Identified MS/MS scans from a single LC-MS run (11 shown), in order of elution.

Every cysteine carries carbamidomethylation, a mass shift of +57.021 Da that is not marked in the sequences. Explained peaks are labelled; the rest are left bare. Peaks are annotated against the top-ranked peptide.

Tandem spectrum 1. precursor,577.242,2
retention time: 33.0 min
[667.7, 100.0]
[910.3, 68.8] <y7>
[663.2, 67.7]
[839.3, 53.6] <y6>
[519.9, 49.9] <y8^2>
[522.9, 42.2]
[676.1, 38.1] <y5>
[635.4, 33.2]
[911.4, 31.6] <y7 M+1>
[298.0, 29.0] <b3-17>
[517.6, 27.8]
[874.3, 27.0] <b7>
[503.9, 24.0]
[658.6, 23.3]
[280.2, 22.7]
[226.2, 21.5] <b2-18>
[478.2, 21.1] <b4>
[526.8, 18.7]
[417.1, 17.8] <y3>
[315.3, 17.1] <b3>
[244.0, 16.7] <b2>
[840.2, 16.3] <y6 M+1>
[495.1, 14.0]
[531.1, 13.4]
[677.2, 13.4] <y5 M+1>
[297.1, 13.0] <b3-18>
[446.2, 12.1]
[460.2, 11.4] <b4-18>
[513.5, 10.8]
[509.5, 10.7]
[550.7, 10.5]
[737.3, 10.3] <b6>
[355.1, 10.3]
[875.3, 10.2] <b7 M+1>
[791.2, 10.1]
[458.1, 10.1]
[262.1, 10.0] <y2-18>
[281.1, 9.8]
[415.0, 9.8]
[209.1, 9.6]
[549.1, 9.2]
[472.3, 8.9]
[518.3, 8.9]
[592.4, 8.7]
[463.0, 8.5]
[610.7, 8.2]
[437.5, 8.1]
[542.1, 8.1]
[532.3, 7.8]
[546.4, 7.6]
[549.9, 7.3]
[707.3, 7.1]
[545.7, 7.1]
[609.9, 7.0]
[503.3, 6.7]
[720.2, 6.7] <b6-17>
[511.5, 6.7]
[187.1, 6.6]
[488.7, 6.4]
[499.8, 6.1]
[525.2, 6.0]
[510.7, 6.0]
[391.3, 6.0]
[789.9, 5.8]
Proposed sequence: DKAYVCHCT [99%]

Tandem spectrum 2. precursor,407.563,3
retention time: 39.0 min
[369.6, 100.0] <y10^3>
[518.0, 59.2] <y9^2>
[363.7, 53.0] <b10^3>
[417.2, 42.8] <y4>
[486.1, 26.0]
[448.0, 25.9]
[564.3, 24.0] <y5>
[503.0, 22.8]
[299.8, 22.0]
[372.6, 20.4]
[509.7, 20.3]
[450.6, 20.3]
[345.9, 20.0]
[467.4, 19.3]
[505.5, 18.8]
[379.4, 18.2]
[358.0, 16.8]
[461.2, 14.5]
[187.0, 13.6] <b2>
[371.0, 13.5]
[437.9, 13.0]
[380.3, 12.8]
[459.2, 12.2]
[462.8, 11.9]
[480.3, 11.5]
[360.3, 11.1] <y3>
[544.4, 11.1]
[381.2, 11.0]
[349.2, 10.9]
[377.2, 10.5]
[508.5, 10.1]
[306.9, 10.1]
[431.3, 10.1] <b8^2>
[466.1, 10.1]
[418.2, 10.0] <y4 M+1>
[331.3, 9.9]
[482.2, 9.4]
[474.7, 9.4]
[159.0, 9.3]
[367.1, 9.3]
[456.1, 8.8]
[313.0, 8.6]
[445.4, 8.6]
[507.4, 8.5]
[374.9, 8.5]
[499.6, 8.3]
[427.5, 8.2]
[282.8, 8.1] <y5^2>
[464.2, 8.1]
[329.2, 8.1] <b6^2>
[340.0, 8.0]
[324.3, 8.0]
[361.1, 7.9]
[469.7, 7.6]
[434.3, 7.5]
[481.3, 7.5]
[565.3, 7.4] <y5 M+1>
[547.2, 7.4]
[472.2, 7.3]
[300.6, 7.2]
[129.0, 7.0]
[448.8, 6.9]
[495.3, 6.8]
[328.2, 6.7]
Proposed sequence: DATKKIFGARN [99%]

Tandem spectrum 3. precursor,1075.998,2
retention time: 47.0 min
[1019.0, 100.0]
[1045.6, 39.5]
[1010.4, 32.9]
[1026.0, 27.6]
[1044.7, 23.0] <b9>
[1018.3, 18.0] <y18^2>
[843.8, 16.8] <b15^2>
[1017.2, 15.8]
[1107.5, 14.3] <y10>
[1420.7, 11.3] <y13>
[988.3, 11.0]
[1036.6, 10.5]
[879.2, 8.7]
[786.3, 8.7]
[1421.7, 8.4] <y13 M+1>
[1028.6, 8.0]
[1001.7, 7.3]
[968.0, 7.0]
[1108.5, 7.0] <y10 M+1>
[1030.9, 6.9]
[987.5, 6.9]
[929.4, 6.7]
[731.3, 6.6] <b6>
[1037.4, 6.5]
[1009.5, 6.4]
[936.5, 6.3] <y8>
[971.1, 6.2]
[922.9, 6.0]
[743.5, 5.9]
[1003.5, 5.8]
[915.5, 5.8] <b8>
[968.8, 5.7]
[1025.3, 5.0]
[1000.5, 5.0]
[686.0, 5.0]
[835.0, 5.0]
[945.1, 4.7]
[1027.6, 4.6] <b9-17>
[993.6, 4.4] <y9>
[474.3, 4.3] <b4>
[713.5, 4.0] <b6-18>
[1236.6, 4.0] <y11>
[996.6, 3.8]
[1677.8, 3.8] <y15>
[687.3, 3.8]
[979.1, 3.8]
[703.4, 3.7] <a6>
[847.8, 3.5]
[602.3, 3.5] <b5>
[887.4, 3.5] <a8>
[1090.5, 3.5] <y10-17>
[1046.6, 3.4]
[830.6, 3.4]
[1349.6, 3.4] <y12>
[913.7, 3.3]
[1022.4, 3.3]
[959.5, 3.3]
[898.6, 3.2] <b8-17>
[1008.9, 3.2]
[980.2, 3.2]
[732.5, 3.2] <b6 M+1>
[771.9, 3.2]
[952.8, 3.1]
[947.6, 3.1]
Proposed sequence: DMARKEAIENGNRAESVCT [99%]

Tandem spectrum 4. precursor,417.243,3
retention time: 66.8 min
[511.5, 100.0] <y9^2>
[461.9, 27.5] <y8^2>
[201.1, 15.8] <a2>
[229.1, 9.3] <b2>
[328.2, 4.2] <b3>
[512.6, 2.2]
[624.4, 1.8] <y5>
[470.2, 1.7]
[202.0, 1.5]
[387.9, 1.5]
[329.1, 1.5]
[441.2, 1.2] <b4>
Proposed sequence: DIVLGQYVKSK [90%]

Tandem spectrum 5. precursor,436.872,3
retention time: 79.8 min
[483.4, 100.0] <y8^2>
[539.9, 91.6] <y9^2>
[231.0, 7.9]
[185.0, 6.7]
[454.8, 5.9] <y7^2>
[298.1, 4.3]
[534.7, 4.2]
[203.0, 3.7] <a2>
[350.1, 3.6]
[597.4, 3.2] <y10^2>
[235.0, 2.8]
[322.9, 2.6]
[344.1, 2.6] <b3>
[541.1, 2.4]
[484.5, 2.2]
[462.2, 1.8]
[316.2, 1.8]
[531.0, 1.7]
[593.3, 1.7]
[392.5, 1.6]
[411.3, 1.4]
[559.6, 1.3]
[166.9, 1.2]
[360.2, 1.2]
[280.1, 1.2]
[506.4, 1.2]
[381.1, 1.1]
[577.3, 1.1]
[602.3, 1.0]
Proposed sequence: DDIGAFGWKHY [90%]

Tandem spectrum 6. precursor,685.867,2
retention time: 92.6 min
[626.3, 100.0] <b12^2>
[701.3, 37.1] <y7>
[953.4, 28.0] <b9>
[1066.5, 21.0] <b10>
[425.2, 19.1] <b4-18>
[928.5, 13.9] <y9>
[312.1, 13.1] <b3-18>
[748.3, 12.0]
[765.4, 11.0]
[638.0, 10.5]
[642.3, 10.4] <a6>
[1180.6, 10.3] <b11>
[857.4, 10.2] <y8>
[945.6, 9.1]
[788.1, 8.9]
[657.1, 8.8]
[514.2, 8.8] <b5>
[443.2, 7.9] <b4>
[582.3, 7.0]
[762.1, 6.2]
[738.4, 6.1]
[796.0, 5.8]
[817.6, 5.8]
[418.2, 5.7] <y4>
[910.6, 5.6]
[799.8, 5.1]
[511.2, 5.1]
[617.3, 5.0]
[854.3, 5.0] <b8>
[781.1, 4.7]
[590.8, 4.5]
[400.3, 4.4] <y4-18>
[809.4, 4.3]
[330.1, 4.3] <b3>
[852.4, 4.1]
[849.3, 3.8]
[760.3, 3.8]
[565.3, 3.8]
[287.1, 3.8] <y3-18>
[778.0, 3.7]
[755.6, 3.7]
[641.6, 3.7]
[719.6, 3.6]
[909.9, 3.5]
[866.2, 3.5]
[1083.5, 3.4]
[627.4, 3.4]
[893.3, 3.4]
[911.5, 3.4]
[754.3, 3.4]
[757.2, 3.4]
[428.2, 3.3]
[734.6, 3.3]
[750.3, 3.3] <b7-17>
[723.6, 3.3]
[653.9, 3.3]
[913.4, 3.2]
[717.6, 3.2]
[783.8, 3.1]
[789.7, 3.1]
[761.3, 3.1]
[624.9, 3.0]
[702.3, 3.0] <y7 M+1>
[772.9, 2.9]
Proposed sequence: [+42.0106]-AESIARPSVLNAT [99%]

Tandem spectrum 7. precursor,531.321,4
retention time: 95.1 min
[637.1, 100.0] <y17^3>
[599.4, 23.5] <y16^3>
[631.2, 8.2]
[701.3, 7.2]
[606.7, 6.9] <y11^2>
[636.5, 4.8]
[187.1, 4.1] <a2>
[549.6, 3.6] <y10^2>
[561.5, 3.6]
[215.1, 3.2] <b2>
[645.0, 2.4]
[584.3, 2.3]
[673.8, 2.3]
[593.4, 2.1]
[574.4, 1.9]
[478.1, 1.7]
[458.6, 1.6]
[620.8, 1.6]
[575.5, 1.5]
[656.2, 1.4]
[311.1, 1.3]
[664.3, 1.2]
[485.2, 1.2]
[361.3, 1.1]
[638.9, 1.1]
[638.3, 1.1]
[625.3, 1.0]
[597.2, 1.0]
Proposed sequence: DVINTRIVNPTGELLKIVK [90%]

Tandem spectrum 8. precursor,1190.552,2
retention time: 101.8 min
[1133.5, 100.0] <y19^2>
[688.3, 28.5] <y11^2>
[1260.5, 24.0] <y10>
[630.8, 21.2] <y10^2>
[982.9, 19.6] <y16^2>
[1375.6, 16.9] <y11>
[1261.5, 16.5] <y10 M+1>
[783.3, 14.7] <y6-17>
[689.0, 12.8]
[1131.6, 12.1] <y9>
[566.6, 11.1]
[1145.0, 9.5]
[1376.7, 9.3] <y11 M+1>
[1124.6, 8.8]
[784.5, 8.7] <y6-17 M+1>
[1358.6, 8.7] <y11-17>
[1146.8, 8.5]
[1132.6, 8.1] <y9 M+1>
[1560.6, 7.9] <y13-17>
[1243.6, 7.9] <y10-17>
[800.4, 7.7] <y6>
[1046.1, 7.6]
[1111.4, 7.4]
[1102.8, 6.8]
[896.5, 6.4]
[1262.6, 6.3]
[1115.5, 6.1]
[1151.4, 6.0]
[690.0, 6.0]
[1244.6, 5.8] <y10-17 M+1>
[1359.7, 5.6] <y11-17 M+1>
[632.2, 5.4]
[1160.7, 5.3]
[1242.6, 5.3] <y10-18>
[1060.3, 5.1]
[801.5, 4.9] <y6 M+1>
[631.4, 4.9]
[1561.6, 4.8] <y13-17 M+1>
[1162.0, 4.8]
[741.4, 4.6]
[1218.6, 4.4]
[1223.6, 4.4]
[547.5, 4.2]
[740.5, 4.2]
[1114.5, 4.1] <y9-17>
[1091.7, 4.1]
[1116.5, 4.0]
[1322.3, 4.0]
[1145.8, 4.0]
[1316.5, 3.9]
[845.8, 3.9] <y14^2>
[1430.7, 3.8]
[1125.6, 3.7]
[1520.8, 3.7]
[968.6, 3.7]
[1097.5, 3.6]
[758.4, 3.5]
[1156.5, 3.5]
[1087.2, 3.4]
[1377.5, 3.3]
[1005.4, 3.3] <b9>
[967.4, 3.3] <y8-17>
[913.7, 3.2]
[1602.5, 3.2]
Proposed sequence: DTAELCISDDEFALPRREWG [99%]

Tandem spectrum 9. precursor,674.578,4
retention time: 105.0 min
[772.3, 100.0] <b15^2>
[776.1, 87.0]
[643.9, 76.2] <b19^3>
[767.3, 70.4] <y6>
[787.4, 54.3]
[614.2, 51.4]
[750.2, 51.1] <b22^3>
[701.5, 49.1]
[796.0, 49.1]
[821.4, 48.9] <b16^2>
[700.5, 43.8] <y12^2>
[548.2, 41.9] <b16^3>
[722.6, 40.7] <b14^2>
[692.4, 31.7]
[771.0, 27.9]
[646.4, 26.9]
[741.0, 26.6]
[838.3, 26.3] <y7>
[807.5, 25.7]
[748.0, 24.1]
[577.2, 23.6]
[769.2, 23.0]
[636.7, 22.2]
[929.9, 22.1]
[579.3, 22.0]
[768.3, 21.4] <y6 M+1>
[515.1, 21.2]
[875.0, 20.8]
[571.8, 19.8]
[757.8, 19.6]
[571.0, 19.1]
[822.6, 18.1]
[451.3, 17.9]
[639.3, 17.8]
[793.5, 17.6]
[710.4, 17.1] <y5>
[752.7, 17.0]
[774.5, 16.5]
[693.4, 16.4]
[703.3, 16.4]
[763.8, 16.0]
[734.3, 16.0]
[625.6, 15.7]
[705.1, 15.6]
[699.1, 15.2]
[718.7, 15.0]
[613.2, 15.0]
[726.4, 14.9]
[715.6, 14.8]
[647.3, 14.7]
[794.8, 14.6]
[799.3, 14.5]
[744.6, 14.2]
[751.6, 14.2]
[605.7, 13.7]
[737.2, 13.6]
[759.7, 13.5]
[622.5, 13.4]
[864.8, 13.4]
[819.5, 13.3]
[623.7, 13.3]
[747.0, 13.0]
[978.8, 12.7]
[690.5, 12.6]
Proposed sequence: DDKSKVGEAVLPGFVVSEAGDFEYH [99%]

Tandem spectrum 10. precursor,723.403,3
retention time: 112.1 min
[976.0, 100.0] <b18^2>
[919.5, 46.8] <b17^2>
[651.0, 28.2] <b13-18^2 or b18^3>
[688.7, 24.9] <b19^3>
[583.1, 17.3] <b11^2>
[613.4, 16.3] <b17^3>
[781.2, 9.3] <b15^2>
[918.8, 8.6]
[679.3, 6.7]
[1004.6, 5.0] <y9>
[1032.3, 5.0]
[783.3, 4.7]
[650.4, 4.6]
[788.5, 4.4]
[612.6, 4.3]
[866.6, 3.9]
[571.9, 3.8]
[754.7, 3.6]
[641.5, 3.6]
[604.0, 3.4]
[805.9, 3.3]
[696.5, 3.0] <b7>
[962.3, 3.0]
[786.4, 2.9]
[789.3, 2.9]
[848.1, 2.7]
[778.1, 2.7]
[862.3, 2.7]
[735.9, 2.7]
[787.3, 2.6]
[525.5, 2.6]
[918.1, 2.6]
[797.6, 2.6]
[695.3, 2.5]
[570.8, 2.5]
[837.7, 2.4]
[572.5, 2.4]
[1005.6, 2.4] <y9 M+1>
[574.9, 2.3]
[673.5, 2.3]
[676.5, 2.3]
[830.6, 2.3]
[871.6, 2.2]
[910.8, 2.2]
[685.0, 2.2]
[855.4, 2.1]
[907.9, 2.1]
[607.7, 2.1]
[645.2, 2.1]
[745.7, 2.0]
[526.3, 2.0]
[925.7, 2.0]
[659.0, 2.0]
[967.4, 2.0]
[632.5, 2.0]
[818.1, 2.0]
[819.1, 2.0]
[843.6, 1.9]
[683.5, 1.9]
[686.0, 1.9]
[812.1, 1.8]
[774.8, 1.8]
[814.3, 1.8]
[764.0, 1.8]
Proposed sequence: DPKLGNAINKLPGLEFEIIS [90%]

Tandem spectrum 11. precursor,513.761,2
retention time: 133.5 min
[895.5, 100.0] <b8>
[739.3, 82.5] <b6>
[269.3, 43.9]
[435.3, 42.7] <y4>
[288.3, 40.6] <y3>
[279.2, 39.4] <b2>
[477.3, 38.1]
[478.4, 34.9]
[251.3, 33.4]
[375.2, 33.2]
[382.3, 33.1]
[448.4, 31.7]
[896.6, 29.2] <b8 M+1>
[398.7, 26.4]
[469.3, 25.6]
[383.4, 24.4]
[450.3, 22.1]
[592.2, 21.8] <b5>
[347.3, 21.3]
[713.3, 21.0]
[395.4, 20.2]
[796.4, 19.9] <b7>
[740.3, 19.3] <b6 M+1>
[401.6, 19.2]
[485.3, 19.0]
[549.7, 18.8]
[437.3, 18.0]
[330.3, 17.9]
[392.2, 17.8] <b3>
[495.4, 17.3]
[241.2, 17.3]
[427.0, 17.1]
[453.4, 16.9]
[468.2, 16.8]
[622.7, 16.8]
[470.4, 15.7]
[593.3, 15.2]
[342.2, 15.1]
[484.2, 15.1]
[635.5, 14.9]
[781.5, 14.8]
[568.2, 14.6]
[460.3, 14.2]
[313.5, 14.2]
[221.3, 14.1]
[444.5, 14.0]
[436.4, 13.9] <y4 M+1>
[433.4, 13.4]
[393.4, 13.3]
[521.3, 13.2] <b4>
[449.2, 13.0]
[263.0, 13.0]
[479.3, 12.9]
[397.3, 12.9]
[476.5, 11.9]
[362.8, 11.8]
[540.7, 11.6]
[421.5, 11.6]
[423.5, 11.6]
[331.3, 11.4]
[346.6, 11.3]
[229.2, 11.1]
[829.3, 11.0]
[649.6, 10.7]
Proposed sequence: DYLEAFGVL [99%]

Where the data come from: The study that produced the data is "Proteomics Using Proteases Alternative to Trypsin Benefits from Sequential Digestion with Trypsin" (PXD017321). In terms of species, the sample is from Schizosaccharomyces pombe OY26. Experimental condition: strain: oy26; material: whole cell lysate; extract: in-gel digest with AspN. Proteolysis was carried out with Asp-N. Tandem mass spectra were obtained on LTQ Orbitrap Elite by means of CID fragmentation. Expect fragment mass errors of up to 0.5 m/z.